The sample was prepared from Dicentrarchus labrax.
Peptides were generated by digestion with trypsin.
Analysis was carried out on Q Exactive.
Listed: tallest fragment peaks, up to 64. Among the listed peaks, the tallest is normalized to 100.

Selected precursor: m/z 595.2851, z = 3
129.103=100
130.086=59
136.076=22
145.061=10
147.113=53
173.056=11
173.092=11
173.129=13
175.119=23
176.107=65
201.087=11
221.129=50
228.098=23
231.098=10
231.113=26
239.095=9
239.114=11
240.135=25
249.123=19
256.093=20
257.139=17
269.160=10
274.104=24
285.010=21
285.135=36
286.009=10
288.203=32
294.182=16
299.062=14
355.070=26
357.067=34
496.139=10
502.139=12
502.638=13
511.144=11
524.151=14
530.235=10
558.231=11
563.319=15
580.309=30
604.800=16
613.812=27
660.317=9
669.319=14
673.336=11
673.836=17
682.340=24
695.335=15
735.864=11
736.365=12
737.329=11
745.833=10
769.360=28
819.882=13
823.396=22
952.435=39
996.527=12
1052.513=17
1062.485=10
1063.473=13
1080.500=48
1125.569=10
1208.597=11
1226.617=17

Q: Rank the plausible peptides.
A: DGTFHTEYNRPATFK
Match confidence: very strong

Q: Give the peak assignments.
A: 129.103 [y1-H2O], 130.086 [y1-NH3], 136.076 [imm. Y], 145.061 [a2], 147.113 [y1], 173.056 [b2], 256.093 [b3-H2O], 274.104 [b3], 294.182 [y2], 530.235 [a5], 558.231 [b5], 563.319 [y5], 613.812 [y10^2], 673.336 [y11-H2O^2], 673.836 [y11-H2O^2 M+1], 682.340 [y11^2], 737.329 [b13-NH3^2], 745.833 [b13^2], 996.527 [y8], 1125.569 [y9], 1208.597 [y10-H2O], 1226.617 [y10]

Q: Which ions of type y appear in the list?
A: y1, y2, y5, y8, y9, y10 and y11.